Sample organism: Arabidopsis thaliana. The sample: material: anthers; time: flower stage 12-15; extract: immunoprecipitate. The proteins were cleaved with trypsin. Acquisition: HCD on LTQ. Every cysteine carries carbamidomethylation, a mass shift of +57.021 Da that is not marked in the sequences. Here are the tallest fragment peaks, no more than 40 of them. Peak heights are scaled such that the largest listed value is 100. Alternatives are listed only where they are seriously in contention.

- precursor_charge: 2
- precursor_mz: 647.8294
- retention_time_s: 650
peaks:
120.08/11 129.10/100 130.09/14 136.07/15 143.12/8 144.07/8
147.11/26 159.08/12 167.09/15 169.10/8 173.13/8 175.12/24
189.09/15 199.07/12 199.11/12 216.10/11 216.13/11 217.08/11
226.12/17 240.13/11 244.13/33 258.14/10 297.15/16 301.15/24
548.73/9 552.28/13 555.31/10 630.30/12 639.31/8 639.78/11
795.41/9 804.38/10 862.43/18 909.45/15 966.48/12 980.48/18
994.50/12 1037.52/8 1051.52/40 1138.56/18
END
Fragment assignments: no assignments
Peptide call: no peptide assigned
Measured neutral mass: 1293.644 Da